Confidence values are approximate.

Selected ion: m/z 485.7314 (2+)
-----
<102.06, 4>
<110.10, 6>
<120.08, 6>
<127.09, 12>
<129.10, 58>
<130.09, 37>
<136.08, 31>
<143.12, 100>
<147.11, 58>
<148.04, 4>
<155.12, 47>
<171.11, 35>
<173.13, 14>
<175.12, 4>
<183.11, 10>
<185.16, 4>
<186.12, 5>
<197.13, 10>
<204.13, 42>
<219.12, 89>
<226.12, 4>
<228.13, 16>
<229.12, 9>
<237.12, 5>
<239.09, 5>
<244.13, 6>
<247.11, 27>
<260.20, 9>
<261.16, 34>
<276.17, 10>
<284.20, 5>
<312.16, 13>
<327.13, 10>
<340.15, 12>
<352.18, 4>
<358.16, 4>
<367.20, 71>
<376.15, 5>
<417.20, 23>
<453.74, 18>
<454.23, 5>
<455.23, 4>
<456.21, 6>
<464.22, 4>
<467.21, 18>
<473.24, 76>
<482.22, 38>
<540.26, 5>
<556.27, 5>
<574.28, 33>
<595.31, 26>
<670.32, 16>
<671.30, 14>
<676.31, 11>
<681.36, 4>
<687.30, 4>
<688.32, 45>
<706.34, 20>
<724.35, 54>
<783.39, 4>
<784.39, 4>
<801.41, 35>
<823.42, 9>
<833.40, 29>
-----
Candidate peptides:
1) M[Oxidation]VEIDYGK (99%)
Monoisotopic mass: 969.4477 Da; Cleavages seen: 7 of 7; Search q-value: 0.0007; Protein: ATP-dependent zinc metalloprotease FtsH (ftsH1, Q187D7); Protein positions: 38-45; Protein's organism: Clostridioides difficile; Neutral mass: 969.448 Da; Order not shown by the fragments: none
Interpreted peaks: 219.12: a2+, 367.20: y3+, 129.10: y1-H2O+, 147.11: y1+, 724.35: y6+, 204.13: y2+, 482.22: y4+, 130.09: y1-NH3+, 136.08: Imm-Y, 247.11: b2+, 595.31: y5+, 706.34: y6-H2O+, 453.74: parent-CH4SO++, 312.16: b3-CH4SO+, 340.15: internal EID-H2O, 183.11: b2-CH4SO+, 823.42: y7+, 186.12: y2-H2O+, 376.15: b3+, 540.26: b5-CH4SO+, 358.16: internal EID, 464.22: y4-H2O+, 102.06: Imm-E
Further peaks fit a co-eluting peptide: GILNTPDNK, 2+, precursor 486.26. Ions: 171.11: b2+, 261.16: y2+, 284.20: b3+, 473.24: y4+, 574.28: y5+, 688.32: y6+, 801.41: y7+

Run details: Species: Clostridioides difficile 630. Sample details: strain: 630Δerm; genotype: wild type; material: cells; medium: brain heart infusion; treatment: none (control, before nisin); time: 0 min; extract: membrane fraction; method: Q Exactive, top10 DDA. For digestion, trypsin was used. Dissociation method: HCD.